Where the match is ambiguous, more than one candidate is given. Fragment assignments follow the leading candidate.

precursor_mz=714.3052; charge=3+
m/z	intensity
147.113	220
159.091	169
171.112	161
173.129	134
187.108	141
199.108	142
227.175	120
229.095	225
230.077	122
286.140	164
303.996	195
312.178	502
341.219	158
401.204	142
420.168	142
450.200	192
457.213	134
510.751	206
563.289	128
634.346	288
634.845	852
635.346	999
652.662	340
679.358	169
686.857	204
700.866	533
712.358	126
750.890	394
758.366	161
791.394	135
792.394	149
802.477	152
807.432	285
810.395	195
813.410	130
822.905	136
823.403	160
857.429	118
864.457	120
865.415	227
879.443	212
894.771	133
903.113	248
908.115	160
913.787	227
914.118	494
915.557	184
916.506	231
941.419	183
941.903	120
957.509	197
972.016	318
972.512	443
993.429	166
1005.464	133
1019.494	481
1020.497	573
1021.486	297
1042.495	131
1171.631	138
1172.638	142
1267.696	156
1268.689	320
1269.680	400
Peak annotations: y1 (147.113), y5 (679.358), y6 (810.395), y7 (941.419), y8 (1042.495), b7 2+ (420.168), y6-H2O (792.394), a2 (199.108)
Suggested sequence: [Acetyl]-PSQM[Oxidation]EHAMETMMFTFHK (confidence 75%); [Acetyl]-PSQMEHAM[Oxidation]ETMMFTFHK (confidence 10%)
Protein's organism: Bos taurus
Neutral mass: 2139.894 Da

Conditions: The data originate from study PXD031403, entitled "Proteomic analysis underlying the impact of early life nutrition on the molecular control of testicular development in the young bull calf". Sample: Bos taurus. Experimental condition: material: testes parenchyma. The proteins underwent trypsin digestion. Data were collected with HCD fragmentation on Q Exactive.